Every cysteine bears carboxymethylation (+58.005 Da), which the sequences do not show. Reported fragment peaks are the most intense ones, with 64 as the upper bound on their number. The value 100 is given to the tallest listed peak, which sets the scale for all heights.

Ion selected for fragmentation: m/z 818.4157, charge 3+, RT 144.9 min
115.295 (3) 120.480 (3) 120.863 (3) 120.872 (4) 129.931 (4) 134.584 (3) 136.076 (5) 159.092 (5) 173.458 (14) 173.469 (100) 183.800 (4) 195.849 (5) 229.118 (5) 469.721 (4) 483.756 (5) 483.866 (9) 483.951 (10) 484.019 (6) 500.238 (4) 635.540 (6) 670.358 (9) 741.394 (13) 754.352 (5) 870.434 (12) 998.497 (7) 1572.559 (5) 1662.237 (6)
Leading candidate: VEESVVNQGWITLQEAGIN[Ammonia-loss]LDR
Conf.: outside chance
Could also be: -
Observed mass: 2452.225 Da
Explained peaks:
670.36 → y6
741.39 → y7
870.43 → y8
998.50 → y9
229.12 → b2
159.09 → imm(W)

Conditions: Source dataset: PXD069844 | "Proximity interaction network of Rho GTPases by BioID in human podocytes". Sample from Homo sapiens. Conditions of this sample: material: immortalized podocytes, streptavidin pulldown; treatment: BioID bait Cdc42; genotype: wild type. Digestion of the proteins employed trypsin. Instrument: Orbitrap Fusion.